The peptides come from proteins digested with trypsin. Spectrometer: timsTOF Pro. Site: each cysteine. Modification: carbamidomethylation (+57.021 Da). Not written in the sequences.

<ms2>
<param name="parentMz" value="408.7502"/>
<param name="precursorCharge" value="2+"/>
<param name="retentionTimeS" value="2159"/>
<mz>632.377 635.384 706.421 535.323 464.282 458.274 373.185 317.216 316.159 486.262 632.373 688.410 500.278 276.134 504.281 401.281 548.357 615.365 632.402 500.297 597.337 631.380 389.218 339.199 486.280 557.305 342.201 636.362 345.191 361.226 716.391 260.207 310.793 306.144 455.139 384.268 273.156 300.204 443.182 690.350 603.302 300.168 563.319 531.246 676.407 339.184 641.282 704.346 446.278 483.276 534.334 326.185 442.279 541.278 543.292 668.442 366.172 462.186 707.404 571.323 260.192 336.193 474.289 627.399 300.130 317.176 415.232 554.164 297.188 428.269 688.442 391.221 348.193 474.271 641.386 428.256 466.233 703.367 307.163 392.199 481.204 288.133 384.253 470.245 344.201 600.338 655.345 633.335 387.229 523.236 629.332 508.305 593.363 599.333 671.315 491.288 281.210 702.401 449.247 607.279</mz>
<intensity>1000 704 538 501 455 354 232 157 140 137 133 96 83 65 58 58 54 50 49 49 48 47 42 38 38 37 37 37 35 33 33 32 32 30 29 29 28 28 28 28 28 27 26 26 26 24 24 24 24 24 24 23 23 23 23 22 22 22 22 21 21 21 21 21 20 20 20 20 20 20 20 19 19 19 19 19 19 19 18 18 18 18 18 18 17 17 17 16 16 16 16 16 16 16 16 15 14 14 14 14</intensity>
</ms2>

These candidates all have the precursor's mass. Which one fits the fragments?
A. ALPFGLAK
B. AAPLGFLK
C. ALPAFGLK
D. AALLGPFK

Result: C, ALPAFGLK. Matched b and y ions per candidate: 3 for A, 3 for B, 7 for C and 0 for D.

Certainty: 95%
Peak identities: y2 +LK (260.192), y3 +G (317.216), y4 +F (464.282), y5 +A (535.323), y6 +P (632.377), b5 (500.278), b6 +G (557.305), int. AFG (276.134), int. PAFG (373.185), int. AFGL (389.218)